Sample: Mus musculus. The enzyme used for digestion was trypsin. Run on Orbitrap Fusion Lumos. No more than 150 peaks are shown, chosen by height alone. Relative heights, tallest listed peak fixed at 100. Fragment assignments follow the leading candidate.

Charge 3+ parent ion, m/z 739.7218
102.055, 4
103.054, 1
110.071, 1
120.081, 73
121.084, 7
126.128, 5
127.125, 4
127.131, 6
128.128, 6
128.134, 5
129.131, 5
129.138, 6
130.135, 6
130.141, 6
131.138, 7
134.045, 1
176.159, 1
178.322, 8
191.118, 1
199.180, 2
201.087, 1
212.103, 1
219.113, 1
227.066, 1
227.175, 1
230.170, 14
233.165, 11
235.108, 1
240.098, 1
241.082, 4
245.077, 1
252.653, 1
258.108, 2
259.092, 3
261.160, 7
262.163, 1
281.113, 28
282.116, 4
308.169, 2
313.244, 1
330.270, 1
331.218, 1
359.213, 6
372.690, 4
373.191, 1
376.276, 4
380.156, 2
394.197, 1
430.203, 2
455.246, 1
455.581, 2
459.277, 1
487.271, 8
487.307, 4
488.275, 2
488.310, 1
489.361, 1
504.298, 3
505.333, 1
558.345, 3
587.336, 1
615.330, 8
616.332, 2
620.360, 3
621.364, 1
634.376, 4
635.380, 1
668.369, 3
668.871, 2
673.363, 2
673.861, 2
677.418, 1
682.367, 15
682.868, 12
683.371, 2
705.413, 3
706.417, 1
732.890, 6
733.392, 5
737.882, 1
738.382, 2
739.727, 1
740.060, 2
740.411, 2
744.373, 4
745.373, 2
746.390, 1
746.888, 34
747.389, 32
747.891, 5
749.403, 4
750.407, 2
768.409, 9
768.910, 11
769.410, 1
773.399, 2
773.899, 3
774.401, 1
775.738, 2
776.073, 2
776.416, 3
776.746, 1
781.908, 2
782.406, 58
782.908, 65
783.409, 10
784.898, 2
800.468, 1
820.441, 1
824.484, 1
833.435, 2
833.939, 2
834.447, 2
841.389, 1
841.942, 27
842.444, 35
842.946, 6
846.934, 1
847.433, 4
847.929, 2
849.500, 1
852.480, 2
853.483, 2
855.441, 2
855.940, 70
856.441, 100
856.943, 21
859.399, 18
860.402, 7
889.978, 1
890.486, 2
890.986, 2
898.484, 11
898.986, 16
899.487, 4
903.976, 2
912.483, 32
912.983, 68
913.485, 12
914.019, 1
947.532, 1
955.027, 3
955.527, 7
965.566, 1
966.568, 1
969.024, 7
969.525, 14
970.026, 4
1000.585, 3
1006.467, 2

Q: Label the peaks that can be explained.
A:
* 102.055 = Imm-E
* 120.081 = Imm-F
* 121.084 = Imm-F 13C
* 126.128 = tag reporter
* 127.125 = tag reporter
* 127.131 = tag reporter
* 128.128 = tag reporter
* 128.134 = tag reporter
* 129.131 = tag reporter
* 129.138 = tag reporter
* 130.135 = tag reporter
* 130.141 = tag reporter
* 131.138 = tag reporter
* 134.045 = y1+
* 191.118 = internal AF-CO
* 199.180 = internal LL-CO
* 201.087 = internal EA
* 219.113 = internal AF
* 227.066 = internal ED-H2O
* 227.175 = internal LL
* 230.170 = intact tag
* 233.165 = internal FL-CO
* 240.098 = internal QE-H2O
* 245.077 = internal ED
* 258.108 = internal QE
* 261.160 = internal FL
* 262.163 = internal FL 13C
* 281.113 = y2+
* 282.116 = y2+ 13C
* 331.218 = a1+
* 359.213 = b1+
* 394.197 = y3+
* 459.277 = a2+
* 487.271 = b2+
* 487.307 = internal K(tmt)E
* 488.275 = b2+ 13C
* 488.310 = internal K(tmt)E 13C
* 505.333 = internal FK(tmt)
* 558.345 = internal K(tmt)EA
* 587.336 = a3+
* 615.330 = b3+
* 616.332 = b3+ 13C
* 620.360 = internal DFK(tmt)
* 621.364 = internal DFK(tmt) 13C
* 634.376 = internal FK(tmt)E
* 635.380 = internal FK(tmt)E 13C
* 673.363 = b7-H2O++
* 673.861 = b7-H2O++ 13C
* 682.367 = b7++
* 682.868 = b7++ 13C
* 683.371 = b7++ 13C2
* 705.413 = internal FK(tmt)EA
* 706.417 = internal FK(tmt)EA 13C
* 737.882 = b8-H2O++
* 738.382 = b8-H2O++ 13C
* 744.373 = b4+
* 745.373 = b4+ 13C
* 746.888 = b8++
* 747.389 = b8++ 13C
* 747.891 = b8++ 13C2
* 749.403 = internal EDFK(tmt)
* 750.407 = internal EDFK(tmt) 13C
* 773.399 = b9-H2O++
* 773.899 = b9-NH3++
* 774.401 = b9-NH3++ 13C
* 782.406 = b9++
* 782.908 = b9++ 13C
* 783.409 = b9++ 13C2
* 841.389 = b5-H2O+
* 846.934 = b10-H2O++
* 847.433 = b10-NH3++
* 847.929 = b10-NH3++ 13C
* 855.940 = b10++
* 856.441 = b10++ 13C
* 856.943 = b10++ 13C2
* 859.399 = b5+
* 860.402 = b5+ 13C
* 903.976 = b11-NH3++
* 912.483 = b11++
* 912.983 = b11++ 13C
* 913.485 = b11++ 13C2
* 969.024 = b12++
* 969.525 = b12++ 13C
* 970.026 = b12++ 13C2
* 1006.467 = b6+

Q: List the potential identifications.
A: (tmt)-EQQEDFK(tmt)EAFLLFD
Reliability: firm
Could also be: none close

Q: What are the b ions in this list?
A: b1, b2, b3, b4, b5, b6, b7, b8, b9, b10, b11 and b12.

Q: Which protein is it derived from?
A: Myosin light chain 1/3, skeletal muscle isoform (Myl1, P05977), residues 44 to 57.